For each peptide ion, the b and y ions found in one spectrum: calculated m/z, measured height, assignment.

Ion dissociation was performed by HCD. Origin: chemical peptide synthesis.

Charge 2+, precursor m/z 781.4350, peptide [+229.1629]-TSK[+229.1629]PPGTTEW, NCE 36
205.097 [50] <y1>
331.218 [100] <b1>
334.140 [10] <y2>
418.250 [90] <b2>
513.821 [150] <b6^2+>
564.345 [240] <b7^2+>
614.869 [220] <b8^2+>
679.390 [410] <b9^2+>
690.309 [140] <y6>
775.508 [340] <b3>
787.362 [1000] <y7>
872.561 [20] <b4>
1026.635 [40] <b6>
1127.682 [40] <b7>
1144.620 [50] <y8>
1228.730 [20] <b8>
1231.652 [40] <y9>
1357.773 [20] <b9>

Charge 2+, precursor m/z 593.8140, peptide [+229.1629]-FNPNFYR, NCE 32
175.119 [970] <y1>
338.182 [110] <y2>
377.239 [440] <b1>
485.251 [70] <y3>
491.282 [1000] <b2>
588.334 [60] <b3>
599.294 [30] <y4>
696.346 [480] <y5>
702.377 [750] <b4>
810.389 [400] <y6>
849.446 [690] <b5>
1012.509 [300] <b6>

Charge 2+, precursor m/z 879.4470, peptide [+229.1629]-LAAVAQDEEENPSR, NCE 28
175.119 [180] <y1>
343.254 [760] <b1>
359.204 [310] <y3>
414.291 [600] <b2>
473.247 [610] <y4>
485.328 [740] <b3>
584.397 [850] <b4>
602.289 [270] <y5>
655.434 [370] <b5>
731.332 [210] <y6>
783.493 [220] <b6>
860.374 [1000] <y7>
898.520 [740] <b7>
975.401 [180] <y8>
1027.562 [150] <b8>
1103.460 [180] <y9>
1156.605 [190] <b9>
1174.497 [660] <y10>
1273.566 [400] <y11>
1285.647 [400] <b10>
1344.603 [320] <y12>
1399.690 [240] <b11>
1415.640 [560] <y13>
1583.775 [50] <b13>

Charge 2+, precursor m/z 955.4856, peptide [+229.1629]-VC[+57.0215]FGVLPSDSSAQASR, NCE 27
175.119 [170] <y1>
262.151 [50] <y2>
329.239 [700] <b1>
333.188 [50] <y3>
489.269 [270] <b2>
532.284 [40] <y5>
619.316 [30] <y6>
636.338 [250] <b3>
693.359 [150] <b4>
706.348 [1000] <y7>
792.428 [530] <b5>
821.375 [30] <y8>
905.512 [980] <b6>
908.407 [30] <y9>
1005.460 [730] <y10>
1118.544 [260] <y11>
1204.623 [330] <b9>
1217.612 [50] <y12>
1274.634 [130] <y13>
1421.702 [80] <y14>
1449.724 [20] <b12>
1581.733 [100] <y15>

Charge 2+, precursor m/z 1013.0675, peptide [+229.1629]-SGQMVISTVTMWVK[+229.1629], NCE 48
317.202 [190] <b1>
374.224 [240] <b2>
376.276 [310] <y1>
475.344 [120] <y2>
502.282 [1000] <b3>
633.323 [670] <b4>
661.423 [60] <y3>
732.391 [380] <b5>
792.464 [10] <y4>
845.475 [120] <b6>
893.512 [10] <y5>
932.507 [60] <b7>
1033.555 [20] <b8>
1132.623 [10] <b9>

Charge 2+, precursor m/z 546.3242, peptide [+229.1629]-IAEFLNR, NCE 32
175.119 [790] <y1>
289.162 [70] <y2>
343.254 [440] <b1>
375.201 [10] <y6^2+>
402.246 [50] <y3>
414.291 [190] <b2>
543.334 [890] <b3>
549.314 [450] <y4>
678.357 [130] <y5>
690.402 [1000] <b4>
749.394 [690] <y6>
803.486 [560] <b5>
917.529 [440] <b6>

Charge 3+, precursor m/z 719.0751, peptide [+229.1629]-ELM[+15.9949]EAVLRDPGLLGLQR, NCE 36
175.119 [227] <y1>
303.178 [13] <y2>
359.213 [120] <b1>
427.266 [27] <y8^2+>
472.297 [67] <b2>
473.283 [67] <y4>
562.830 [53] <y10^2+>
586.367 [67] <y5>
594.336 [27] <b8^2+>
651.850 [173] <b9^2+>
668.907 [13] <y12^2+>
699.451 [27] <y6>
704.425 [213] <y13^2+>
728.887 [27] <b11^2+>
748.375 [67] <b4>
756.473 [53] <y7>
768.946 [40] <y14^2+>
785.429 [67] <b12^2+>
819.412 [67] <b5>
841.971 [27] <b13^2+>
842.464 [40] <y15^2+>
853.525 [1000] <y8>
870.482 [93] <b14^2+>
899.006 [13] <y16^2+>
918.480 [67] <b6>
927.024 [40] <b15^2+>
968.552 [387] <y9>
991.053 [40] <b16^2+>